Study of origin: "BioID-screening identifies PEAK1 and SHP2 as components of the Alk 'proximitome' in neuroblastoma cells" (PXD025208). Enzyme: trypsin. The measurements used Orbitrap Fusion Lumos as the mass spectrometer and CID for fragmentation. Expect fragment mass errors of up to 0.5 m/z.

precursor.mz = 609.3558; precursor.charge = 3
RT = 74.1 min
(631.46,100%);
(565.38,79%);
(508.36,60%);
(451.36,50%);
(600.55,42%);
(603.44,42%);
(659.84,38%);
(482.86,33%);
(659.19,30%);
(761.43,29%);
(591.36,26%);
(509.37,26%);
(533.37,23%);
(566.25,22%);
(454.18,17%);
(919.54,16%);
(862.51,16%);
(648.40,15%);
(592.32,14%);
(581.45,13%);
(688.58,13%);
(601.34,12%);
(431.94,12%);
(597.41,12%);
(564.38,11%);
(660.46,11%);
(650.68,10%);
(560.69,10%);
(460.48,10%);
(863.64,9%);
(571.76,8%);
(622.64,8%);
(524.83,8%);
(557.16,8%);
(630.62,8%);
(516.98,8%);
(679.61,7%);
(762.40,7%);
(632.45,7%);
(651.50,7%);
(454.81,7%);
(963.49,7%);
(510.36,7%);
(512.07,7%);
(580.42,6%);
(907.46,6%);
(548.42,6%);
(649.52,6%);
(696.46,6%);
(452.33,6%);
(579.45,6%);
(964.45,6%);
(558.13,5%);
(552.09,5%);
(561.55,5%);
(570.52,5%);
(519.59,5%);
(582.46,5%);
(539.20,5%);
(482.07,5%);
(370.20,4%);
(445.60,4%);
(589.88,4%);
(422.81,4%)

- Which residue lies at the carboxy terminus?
  K = lysine.

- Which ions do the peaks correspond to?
  451.36: y1
452.33: y1 isotope
454.18: y6++
460.48: b6++
482.86: y7++
508.36: y2
509.37: y2 isotope
533.37: y8++
565.38: y3
566.25: y3 isotope
589.88: y9++
603.44: precursor-H2O+++
631.46: b9++
648.40: b3
649.52: b3 isotope
659.84: b10++
688.58: b11++
696.46: y4
761.43: b4
762.40: b4 isotope
862.51: b5
863.64: b5 isotope
907.46: y6
919.54: b6

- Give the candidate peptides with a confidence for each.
  (tmtpro)-VMIITGPNMGGK(tmtpro) (99%)

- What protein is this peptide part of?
  DNA mismatch repair protein Msh3 (MSH3, P20585), residues 891 to 902.

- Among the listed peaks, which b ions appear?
  b3, b4, b5, b6, b9, b10 and b11.

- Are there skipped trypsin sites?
  No missed sites.